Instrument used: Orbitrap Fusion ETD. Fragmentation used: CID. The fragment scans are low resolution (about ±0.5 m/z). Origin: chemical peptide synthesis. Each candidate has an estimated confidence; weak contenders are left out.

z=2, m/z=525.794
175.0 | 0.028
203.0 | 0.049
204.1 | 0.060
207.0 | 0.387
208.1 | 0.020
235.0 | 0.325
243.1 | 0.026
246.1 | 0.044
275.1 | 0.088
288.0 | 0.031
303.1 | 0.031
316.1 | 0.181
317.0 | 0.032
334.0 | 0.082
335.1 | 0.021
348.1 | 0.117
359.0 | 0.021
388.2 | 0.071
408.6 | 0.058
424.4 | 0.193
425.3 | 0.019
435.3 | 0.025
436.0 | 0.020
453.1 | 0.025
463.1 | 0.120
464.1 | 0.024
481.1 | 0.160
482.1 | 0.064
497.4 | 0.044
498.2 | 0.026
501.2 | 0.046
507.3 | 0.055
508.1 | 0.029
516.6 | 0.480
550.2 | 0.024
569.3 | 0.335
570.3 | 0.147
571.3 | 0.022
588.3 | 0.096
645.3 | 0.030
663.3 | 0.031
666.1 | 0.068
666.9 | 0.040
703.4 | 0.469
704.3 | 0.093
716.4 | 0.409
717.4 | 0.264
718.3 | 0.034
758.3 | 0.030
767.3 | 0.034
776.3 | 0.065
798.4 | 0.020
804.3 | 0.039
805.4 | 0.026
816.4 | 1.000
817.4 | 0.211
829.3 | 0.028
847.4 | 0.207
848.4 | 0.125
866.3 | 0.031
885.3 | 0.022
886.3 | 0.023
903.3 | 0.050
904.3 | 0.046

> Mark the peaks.
204.1: y2 +GK; 275.1: y3 +A; 388.2: y4 +L; 501.2: y5 +I; 588.3: y6 +S; 703.4: y7 +D; 816.4: y8 +I; 408.6: y8²⁺; 235.0: b2 +FS; 348.1: b3 +I; 463.1: b4 +D; 550.2: b5 +S; 663.3: b6 +I; 776.3: b7 +L; 847.4: b8 +A; 798.4: y8-H2O; 645.3: b6-H2O; 758.3: b7-H2O; 829.3: b8-H2O; 207.0: a2; 516.6: prec-H2O²⁺; 464.1: b4 isotope; 704.3: y7 isotope; 817.4: y8 isotope; 848.4: b8 isotope

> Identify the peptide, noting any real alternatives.
FSIDSILAGK
Confidence: 99%